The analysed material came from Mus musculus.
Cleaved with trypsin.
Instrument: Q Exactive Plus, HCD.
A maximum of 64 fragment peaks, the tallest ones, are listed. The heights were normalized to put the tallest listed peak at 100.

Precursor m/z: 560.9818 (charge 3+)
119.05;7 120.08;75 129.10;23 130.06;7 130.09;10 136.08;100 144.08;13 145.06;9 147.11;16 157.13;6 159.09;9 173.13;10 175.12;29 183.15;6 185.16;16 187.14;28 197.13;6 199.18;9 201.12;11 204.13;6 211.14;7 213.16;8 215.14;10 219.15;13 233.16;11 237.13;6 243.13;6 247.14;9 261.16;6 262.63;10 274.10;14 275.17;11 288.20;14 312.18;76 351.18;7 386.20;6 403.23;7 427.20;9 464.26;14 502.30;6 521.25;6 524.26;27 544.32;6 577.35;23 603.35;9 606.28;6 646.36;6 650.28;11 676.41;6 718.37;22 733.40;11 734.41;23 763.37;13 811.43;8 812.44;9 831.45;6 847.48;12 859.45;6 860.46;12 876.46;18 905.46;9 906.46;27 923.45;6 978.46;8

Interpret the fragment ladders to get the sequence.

The neutral mass is 1679.924 Da for the 3+ precursor at m/z 560.9818.

With water plus a proton (19.018) as the starting point, the y ladder from the C-terminus reads:
y1 147.11: +128.09 = K
y2 204.13: +57.02 = G
y3 275.17: +71.04 = A
y4 403.23: +128.06 = Q
y5 502.30: +99.07 = V
y6 603.35: +101.05 = T
y7 718.37: +115.02 = D
y8 831.45: +113.08 = L/I
Gap from the last y ion to MH+: 849.48 = a gap (residues unknown)

b series, read from the N-terminus, starting from a proton (1.007):
b2 237.13: +236.12 = possibly H + V (order not shown)
b3 351.18: +114.05 = N
b4 464.26: +113.08 = L/I
b5 577.35: +113.09 = L/I
b6 676.41: +99.06 = V

Joining the ladders at b 676.41 and y 831.45: 174.08 = possibly S + S

From these steps alone: (236.12 Da)NLLV(174.08 Da)LDTVQAGK. I and L are not distinguished.

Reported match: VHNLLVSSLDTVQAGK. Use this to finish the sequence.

236.12: VH, 236.127 by calculation
174.08: SS, 174.064 by calculation
Its calculated mass is 1679.921 Da, and the precursor gives 1679.924.

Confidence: 99%
Fragment matches:
147.11,y1+
204.13,y2+
275.17,y3+
403.23,y4+
502.30,y5+
603.35,y6+
718.37,y7+
831.45,y8+
237.13,b2+
351.18,b3+
464.26,b4+
577.35,b5+
676.41,b6+
129.10,y1-H2O+
130.09,y1-NH3+
386.20,y4-NH3+